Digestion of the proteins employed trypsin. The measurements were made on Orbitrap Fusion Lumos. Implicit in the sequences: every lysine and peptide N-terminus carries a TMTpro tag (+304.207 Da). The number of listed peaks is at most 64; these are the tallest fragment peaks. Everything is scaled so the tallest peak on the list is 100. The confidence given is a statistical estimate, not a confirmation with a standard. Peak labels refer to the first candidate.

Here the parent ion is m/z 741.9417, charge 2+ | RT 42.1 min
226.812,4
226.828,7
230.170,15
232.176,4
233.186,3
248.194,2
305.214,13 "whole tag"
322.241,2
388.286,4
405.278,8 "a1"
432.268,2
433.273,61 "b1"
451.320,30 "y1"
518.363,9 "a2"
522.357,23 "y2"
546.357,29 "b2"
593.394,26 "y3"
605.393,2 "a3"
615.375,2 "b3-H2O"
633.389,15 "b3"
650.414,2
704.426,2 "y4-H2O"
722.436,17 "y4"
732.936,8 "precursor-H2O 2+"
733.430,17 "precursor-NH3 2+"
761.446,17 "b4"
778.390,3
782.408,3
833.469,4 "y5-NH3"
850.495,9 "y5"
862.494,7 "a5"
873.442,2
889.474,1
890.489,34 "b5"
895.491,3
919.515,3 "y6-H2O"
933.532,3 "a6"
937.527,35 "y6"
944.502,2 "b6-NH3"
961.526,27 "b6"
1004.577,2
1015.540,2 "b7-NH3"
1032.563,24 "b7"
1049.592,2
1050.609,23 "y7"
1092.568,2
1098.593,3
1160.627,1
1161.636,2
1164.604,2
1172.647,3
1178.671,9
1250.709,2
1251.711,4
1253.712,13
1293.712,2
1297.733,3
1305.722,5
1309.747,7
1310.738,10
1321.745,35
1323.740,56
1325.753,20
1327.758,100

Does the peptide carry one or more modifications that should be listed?
No, none to report.

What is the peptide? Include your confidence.
QISQEAAK, probability 99%

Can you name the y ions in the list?
y1, y2, y3, y4, y5, y6 and y7.

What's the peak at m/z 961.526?
The ion at m/z 961.526 is b6, corresponding to the first 6 residues (QISQEA), charge 1+.

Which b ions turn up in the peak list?
b1, b2, b3, b4, b5, b6 and b7.

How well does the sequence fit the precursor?
Theoretical m/z = 741.9422, thus error = -0.7 ppm.